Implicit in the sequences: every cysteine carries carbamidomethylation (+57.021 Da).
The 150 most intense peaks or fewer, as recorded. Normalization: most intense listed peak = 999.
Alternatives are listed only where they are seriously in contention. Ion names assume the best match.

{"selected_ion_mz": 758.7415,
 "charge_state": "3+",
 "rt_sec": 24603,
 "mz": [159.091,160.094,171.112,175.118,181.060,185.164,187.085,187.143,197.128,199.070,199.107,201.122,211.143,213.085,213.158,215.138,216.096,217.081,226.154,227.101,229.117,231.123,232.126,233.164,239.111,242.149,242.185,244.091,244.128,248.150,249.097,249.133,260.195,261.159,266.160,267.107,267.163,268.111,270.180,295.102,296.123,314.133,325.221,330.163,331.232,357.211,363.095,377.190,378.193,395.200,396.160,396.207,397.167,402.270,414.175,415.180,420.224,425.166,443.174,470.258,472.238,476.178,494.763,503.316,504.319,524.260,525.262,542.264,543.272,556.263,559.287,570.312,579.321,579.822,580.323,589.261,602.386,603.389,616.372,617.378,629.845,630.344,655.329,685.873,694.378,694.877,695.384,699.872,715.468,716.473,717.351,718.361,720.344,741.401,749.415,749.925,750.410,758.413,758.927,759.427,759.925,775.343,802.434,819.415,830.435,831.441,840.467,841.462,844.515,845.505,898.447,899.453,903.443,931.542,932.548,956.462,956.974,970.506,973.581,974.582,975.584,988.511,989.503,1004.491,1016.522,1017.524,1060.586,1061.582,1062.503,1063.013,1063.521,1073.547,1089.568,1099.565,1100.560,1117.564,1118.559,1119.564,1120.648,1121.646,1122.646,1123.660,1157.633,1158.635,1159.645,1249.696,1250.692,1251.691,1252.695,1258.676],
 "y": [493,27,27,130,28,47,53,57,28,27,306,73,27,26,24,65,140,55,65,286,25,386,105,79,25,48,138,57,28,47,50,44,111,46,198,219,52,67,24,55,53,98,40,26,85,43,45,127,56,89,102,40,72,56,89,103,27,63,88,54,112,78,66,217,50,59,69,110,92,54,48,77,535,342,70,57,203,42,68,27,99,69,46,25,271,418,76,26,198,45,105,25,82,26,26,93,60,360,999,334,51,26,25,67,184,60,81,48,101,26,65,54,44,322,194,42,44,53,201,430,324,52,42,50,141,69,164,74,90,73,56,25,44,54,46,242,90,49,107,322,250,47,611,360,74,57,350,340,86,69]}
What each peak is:
  260.195 y2 +LK
  331.232 y3 +A
  402.270 y4 +A
  503.316 y5 +T
  602.386 y6 +V
  715.468 y7 +L
  844.515 y8 +E
  931.542 y9 +S
  1060.586 y10 +E
  1157.633 y11 +P
  579.321 y11^2+
  1258.676 y12 +T
  629.845 y12^2+
  242.185 b2 +IK
  717.351 b6
  830.435 b7 +L
  1016.522 b8 +W
  1117.564 b9 +T
  559.287 b9^2+
  570.312 y11-H2O^2+
  1099.565 b9-H2O
  1089.568 a9
  244.128 internal TAA
  296.123 internal PES-H2O
  314.133 internal PES
  330.163 internal SEL
  357.211 internal TAAL
  363.095 internal CSD
  415.180 internal TPES
  443.174 internal PESE
  476.178 internal LCSD
  655.329 internal PESELV
  159.091 immonium W
  160.094 immonium W iso1
  504.319 y5 iso1
  579.822 y11^2+ iso1
  580.323 y11^2+ iso2
  603.389 y6 iso1
  630.344 y12^2+ iso1
  716.473 y7 iso1
  718.361 b6 iso1
  831.441 b7 iso1
  932.548 y9 iso1
  1017.524 b8 iso1
  1061.582 y10 iso1
  1100.560 b9-H2O iso1
  1118.559 b9 iso1
  1119.564 b9 iso2
  1158.635 y11 iso1
  1159.645 y11 iso2
Best match: IKLCSDLWTPESELVTAALK
Assignment confidence: confident
Modifications: only the fixed ones | Elemental formula: C102H168N24O32S | Calculated mass: 2273.1977 Da | Intensity explained: 38% | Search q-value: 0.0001 | From protein: long-chain-fatty-acid--CoA ligase (TRIADDRAFT_36885, B3RIX4) | Neutral mass: 2273.203 Da

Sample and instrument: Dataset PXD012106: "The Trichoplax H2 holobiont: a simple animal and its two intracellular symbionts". Organism: Trichoplax sp. H2. Sample conditions: material: whole animals. Proteins were subjected to digestion with trypsin. Fragmentation: HCD; instrument: Q Exactive.